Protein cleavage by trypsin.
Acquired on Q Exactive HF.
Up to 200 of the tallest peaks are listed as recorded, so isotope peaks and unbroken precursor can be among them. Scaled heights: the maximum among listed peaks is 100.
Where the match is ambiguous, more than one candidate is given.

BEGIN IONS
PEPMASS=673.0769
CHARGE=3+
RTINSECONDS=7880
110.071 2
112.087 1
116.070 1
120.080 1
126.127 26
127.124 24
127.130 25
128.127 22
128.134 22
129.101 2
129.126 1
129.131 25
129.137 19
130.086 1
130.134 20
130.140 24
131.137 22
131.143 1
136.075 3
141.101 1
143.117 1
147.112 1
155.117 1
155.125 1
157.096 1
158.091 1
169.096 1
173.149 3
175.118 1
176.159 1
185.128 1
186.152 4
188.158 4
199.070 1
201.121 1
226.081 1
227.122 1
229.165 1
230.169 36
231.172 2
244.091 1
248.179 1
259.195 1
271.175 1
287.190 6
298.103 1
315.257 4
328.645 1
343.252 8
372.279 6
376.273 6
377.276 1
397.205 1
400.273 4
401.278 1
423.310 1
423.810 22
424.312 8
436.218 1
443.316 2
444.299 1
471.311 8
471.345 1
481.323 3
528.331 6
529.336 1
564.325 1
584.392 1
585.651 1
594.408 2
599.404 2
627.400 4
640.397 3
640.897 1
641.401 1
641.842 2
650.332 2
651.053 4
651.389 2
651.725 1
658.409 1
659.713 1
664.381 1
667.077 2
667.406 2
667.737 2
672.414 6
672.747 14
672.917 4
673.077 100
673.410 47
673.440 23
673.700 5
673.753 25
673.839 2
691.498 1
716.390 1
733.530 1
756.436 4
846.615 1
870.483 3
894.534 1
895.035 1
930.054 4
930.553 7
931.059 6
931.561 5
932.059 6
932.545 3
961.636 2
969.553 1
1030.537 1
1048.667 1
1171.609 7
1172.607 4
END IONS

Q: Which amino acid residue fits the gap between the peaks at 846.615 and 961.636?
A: The observed gap, 115.021, agrees with the residue mass of aspartate (D), 115.027.

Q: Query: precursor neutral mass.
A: The m/z less the proton mass (1.00728), all multiplied by 3, is 2016.209 Da.

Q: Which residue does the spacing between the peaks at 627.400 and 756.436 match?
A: A difference of 129.036 is observed; it matches glutamate (E), residue mass 129.043.

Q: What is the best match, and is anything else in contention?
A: (+229.16)-GLAGVENVSDLK(+229.16)K(+229.16) - 99%

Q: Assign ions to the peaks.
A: 376.273 y1+, 733.530 y2+, 846.615 y3+, 423.810 y3++, 961.636 y4+, 481.323 y4++, 1048.667 y5+, 287.190 b1+, 400.273 b2+, 471.311 b3+, 528.331 b4+, 627.400 b5+, 756.436 b6+, 870.483 b7+, 969.553 b8+, 1171.609 b10+, 259.195 a1+, 372.279 a2+, 443.316 a3+, 599.404 a5+, 667.077 p-H2O+++, 673.077 p+++, 129.101 int. GV-CO, 157.096 int. GV, 185.128 int. LA, 226.081 int. EN-H2O, 244.091 int. EN, 471.345 int. LK(+229.16), 230.169 whole tag, 126.127 reporter ion, 127.124 reporter ion, 127.130 reporter ion, 128.127 reporter ion, 128.134 reporter ion, 129.126 reporter ion, 129.131 reporter ion, 129.137 reporter ion, 130.134 reporter ion, 130.140 reporter ion, 131.137 reporter ion, 131.143 reporter ion, 231.172 whole tag M+1, 377.276 y1+ M+1, 401.278 b2+ M+1, 424.312 y3++ M+1, 529.336 b4+ M+1, 667.406 p-H2O+++ M+1, 667.737 p-H2O+++ M+2, 673.410 p+++ M+1, 1172.607 b10+ M+1

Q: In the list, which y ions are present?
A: y1, y2, y3, y4 and y5.

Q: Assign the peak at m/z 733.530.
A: You are looking at y2+ at m/z 733.530, which corresponds to the last 2 residues (KK), charge 1+.